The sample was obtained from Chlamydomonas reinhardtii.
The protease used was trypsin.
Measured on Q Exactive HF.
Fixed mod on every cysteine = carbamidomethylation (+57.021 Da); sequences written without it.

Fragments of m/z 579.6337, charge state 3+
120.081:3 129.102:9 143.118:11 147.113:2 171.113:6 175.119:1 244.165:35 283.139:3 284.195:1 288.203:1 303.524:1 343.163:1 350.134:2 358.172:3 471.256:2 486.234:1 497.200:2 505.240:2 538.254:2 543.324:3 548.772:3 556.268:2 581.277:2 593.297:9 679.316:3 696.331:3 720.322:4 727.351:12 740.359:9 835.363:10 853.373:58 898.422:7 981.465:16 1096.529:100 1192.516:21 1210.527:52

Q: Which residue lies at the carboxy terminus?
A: Lysine (K).

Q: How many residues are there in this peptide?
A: A total of 17 residues.

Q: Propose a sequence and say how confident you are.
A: GLLGGDKPTGTFSFDPK
Conf.: 99%

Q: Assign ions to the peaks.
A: 120.08 Imm-F, 129.10 y1-H2O, 143.12 a2, 147.11 y1, 171.11 b2, 244.17 y2, 284.20 b3, 343.16 LGGD internal, 350.13 SFD internal, 358.17 GGDK internal, 497.20 FSFD internal, 548.77 y10 2+, 593.30 y5, 727.35 y14 2+, 740.36 y6, 898.42 y8, 981.47 y9-H2O, 1096.53 y10

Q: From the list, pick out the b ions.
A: b2 and b3.

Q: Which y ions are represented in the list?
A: y1, y2, y5, y6, y8, y10 and y14.

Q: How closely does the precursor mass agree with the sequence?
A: m/z calculated: 579.6333. Resulting error: +0.7 ppm.